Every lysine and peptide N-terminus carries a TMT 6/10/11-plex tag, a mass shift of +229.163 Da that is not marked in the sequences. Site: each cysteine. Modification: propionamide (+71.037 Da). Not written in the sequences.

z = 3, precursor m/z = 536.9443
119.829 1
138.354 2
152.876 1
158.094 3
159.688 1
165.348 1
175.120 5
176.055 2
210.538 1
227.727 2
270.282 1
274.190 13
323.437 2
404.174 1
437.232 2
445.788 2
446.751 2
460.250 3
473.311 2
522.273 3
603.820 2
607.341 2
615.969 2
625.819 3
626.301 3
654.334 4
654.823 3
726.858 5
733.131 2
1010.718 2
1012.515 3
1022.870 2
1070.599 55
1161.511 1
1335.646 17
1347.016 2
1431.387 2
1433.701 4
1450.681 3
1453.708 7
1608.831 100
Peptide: EFTEREQGEVR - 99%
Molecular formula: C65[13C]4H110N19[15N]O24 | Precursor mass error: +0.3 ppm | Share of listed intensity explained: 55% | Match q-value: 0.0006 | Source protein: Ubiquitin carboxyl-terminal hydrolase isozyme L1 (Uchl1, Q9R0P9) | Residues: 203-213 | Precursor neutral mass: 1607.811 Da
Identified fragments: y(1)-NH3 (158.094), y(1) (175.120), y(2) (274.190), y(7)²⁺ (437.232), b(5)²⁺ (446.751), y(4) (460.250), b(3) (607.341), y(10)²⁺ (625.819), b(9) (1335.646), p (1608.831)

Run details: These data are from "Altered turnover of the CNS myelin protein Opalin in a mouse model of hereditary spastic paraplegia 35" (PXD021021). Sample source (organism): Mus musculus. Sample conditions: material: brain myelin; mixed conditions: wild type and FA2H knockout at 6, 13 and 17 months. The enzyme used for digestion was trypsin. The instrument in this experiment was LTQ Orbitrap Velos. Fragment m/z values are singly charged equivalents where a charge could be assigned, and as recorded otherwise.